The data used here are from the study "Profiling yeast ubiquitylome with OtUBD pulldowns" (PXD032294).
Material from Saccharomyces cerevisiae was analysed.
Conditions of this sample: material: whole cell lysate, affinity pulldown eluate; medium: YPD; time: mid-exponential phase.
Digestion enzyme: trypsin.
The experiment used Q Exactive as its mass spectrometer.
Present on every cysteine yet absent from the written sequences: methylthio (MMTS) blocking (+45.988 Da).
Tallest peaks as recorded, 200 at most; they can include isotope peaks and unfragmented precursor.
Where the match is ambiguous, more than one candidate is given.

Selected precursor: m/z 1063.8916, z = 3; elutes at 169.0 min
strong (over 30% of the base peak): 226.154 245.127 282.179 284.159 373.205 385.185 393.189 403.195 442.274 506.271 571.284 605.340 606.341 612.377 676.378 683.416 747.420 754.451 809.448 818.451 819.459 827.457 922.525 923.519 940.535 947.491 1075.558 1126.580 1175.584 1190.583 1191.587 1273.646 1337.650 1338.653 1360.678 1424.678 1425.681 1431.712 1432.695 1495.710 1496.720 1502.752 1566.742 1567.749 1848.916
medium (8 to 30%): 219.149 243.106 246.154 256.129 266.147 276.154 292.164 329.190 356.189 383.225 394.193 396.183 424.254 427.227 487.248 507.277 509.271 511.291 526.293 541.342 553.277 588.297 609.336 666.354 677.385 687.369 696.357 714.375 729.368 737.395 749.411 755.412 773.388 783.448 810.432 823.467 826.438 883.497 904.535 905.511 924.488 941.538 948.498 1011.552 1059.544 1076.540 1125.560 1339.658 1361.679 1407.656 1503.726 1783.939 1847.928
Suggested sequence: VTTVANQLLPFGTPAIAASFDQEAAAVLM[Oxidation]AR - confident, 99%
Modified residues: oxidation on M29
Bond coverage: 18 of 30
Neutral mass: 3188.653 Da
Order not fixed by the main ion series: V1-Q7, P10-T13, P14-I16, A30-R31
Ions assigned:
m/z 506.271: y4
m/z 676.378: y6
m/z 373.205: int TTVA
m/z 818.451: y8
m/z 605.340: y5
m/z 1567.749: y15 isotope
m/z 747.420: y7
m/z 1424.678: y13
m/z 1190.583: y11
m/z 1425.681: y13 isotope
m/z 1495.710: y14
m/z 940.535: b9
m/z 923.519: b9-17
m/z 1360.678: y13-64
m/z 1126.580: y11-64
m/z 947.491: y9
m/z 922.525: b9-18
m/z 1566.742: y15
m/z 393.189: y3
m/z 571.284: int PFGTPA
m/z 1496.720: y14 isotope
m/z 1075.558: y10
m/z 754.451: y8-64
m/z 1337.650: y12
m/z 403.195: int PFGT
m/z 1502.752: y15-64
m/z 683.416: y7-64
m/z 1191.587: y11 isotope
m/z 612.377: y6-64
m/z 282.179: int PAI
m/z 1338.653: y12 isotope
m/z 442.274: y4-64
m/z 819.459: y8 isotope
m/z 827.457: b8
m/z 606.341: y5 isotope
m/z 1273.646: y12-64
m/z 284.159: b3-18
m/z 245.127: y4-17(2+)
m/z 1431.712: y14-64
m/z 809.448: b8-18
m/z 383.225: b4-18
m/z 1361.679: y13-64 isotope
m/z 256.129: int GTP
m/z 1407.656: y13-17
m/z 883.497: y9-64
m/z 507.277: y4 isotope
m/z 246.154: y2
m/z 1339.658: y12 2nd isotope
m/z 677.385: y6 isotope
m/z 948.498: y9 isotope
m/z 714.375: b7
m/z 541.342: y5-64
m/z 941.538: b9 isotope
m/z 424.254: int PAIAA
m/z 810.432: b8-17
m/z 1847.928: y18
m/z 243.106: int NQ
m/z 1125.560: y22(2+)
m/z 427.227: int ANQL
m/z 1011.552: y10-64
m/z 329.190: y3-64
m/z 696.357: b7-18
m/z 394.193: y3 isotope
m/z 356.189: int NQL